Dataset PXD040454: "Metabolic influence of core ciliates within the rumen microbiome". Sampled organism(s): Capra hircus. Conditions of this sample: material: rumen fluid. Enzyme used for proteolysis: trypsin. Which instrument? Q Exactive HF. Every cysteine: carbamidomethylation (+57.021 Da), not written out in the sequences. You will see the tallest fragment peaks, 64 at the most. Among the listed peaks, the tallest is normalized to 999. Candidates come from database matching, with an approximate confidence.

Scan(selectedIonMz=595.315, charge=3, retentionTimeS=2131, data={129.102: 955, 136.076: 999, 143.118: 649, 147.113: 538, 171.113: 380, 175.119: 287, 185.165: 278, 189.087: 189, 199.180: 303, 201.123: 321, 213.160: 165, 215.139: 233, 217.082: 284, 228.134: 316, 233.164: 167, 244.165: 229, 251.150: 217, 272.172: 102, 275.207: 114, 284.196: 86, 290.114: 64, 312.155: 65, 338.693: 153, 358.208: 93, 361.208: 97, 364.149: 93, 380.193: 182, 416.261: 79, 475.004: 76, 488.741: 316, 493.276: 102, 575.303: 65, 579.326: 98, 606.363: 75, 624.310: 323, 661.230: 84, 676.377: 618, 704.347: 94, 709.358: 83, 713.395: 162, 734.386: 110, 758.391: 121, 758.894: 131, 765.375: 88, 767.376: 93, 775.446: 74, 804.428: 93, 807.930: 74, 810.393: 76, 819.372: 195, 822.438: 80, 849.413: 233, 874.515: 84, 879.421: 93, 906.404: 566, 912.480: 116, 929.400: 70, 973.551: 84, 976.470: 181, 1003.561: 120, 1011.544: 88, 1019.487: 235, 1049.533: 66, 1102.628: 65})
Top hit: IHELLESLDADCIKK (99%)
Theoretical neutral mass: 1782.9186 Da
Cleavages seen: 10 of 14
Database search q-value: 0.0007
Order taken from the database: I1-H2, A10-I13
Fragment assignments: 129.10 y1-H2O, 147.11 y1, 251.15 b2, 275.21 y2, 380.19 b3, 493.28 b4, 606.36 b5, 734.39 y6, 758.39 y13-H2O++, 758.89 y13-H2O++ isotope, 804.43 b7-H2O, 822.44 b7, 849.41 y7, 1049.53 y9